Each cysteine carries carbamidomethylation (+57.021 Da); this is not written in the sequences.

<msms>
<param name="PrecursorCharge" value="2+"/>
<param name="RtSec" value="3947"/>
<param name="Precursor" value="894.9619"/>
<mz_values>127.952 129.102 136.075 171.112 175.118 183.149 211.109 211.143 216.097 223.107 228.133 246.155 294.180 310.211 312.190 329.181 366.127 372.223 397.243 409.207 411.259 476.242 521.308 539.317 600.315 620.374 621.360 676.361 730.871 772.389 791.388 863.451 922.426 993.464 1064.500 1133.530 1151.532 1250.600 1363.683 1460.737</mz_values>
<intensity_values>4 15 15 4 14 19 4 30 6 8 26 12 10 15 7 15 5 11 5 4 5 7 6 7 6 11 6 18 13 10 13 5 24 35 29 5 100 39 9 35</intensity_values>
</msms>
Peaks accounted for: y1 = 175.118; int PL-CO = 183.149; b2-NH3 = 211.109; int PL = 211.143; int NT = 216.097; b2 = 228.133; y2 = 246.155; int TPL-H2O = 294.180; int PLV = 310.211; int TPL = 312.190; b3 = 329.181; int PLVS = 397.243; b4-NH3 = 409.207; int TPLV = 411.259; y4 = 476.242; b5-H2O = 521.308; b5 = 539.317; b6-H2O = 620.374; b6-NH3 = 621.360; y6 = 676.361; y14²⁺ = 730.871; y15-H2O²⁺ = 772.389; y7 = 791.388; y8 = 922.426; y9 = 993.464; y10 = 1064.500; y11-H2O = 1133.530; y11 = 1151.532; y12 = 1250.600; y13 = 1363.683; y14 = 1460.737
Match: LNTPLVSAAMDTVTEAR
Chance of being right: 99%
Could also be: none
Mods: none; Precursor error: +0.3 ppm; Matched intensity: 88%; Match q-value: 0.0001; Observed mass: 1787.909 Da

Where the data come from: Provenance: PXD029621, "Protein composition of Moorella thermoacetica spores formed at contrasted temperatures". Species sampled: Moorella thermoacetica ATCC 39073. Recorded for this sample: strain: ATCC 39073; material: spores; treatment: sporulation at 55 °C; medium: meat liver agar; extract: total spore protein extract. The peptides result from digestion with trypsin. Which instrument and fragmentation? Exactive Plus and HCD.